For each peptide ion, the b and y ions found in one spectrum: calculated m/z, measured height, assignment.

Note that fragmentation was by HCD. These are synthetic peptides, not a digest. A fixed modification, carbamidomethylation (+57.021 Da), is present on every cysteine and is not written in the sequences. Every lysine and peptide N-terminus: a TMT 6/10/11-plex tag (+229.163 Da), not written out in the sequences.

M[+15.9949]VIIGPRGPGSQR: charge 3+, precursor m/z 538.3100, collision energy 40
175.119  100 y1
272.646  10 y5++
301.156  3 y6++
303.178  9 y2
377.206  15 b1
390.210  5 y3
427.733  9 y8++
447.231  13 y4
456.244  14 y9++
476.274  29 b2
506.812  7 b7++
512.786  12 y10++
544.284  36 y5
569.328  18 y11++
589.358  23 b3
601.305  79 y6
612.360  3 b10++
618.862  48 y12++
655.876  4 b11++
702.442  4 b4
719.906  3 b12++
759.464  4 b5
854.459  2 y8
911.481  4 y9

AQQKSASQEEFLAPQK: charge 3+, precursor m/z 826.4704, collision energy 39
301.207  32 b1
376.276  84 y1
429.266  24 b2
457.795  8 b4++
501.311  16 b5++
504.334  29 y2
536.829  14 b6++
557.324  19 b3
580.345  19 b7++
601.387  100 y3
644.375  33 b8++
672.424  30 y4
708.896  44 b9++
773.417  46 b10++
785.508  5 y5
846.951  10 b11++
903.494  4 b12++
914.582  7 b4
932.577  3 y6
987.538  3 b14++
1001.614  7 b5
1072.651  6 b6
1287.742  4 b8
1545.827  3 b10

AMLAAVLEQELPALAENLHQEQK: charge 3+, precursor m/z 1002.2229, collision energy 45
301.207  16 b1
376.276  13 y1
432.248  27 b2
449.751  2 y5++
504.334  12 y2
545.332  31 b3
616.369  54 b4
633.377  14 y3
687.406  100 b5
761.435  15 y4
786.474  71 b6
898.494  13 y5
899.559  20 b7
1011.578  3 y6
1028.601  15 b8
1125.621  3 y7
1156.660  4 b9
1254.664  2 y8
1285.702  5 b10
1325.701  2 y9
1606.875  2 y12

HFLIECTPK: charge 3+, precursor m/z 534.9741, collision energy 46
184.118  3 b1++
237.168  11 y2++
257.652  10 b2++
314.194  4 b3++
367.229  100 b1
376.276  46 y1
473.328  73 y2
514.298  94 b2
574.376  4 y3
627.382  46 b3
734.407  2 y4
740.466  6 b4
863.449  1 y5
869.508  3 b5

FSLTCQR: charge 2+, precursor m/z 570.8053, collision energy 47
175.119  89 y1
303.178  19 y2
377.239  42 b1
463.208  9 y3
464.271  100 b2
564.256  8 y4
577.355  53 b3
678.402  23 b4
764.372  12 y6

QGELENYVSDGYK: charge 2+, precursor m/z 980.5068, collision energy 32
358.229  28 b1
376.276  28 y1
415.250  7 b2
539.339  7 y2
544.293  33 b3
596.361  100 y3
657.377  16 b4
711.387  10 y4
786.419  26 b5
798.419  34 y5
897.488  17 y6
900.462  22 b6
1060.551  10 y7
1063.526  22 b7
1162.594  19 b8
1174.594  15 y8
1249.626  5 b9
1303.637  9 y9
1364.653  41 b10
1416.721  8 y10
1421.675  4 b11
1545.763  2 y11
1584.738  5 b12
1602.785  11 y12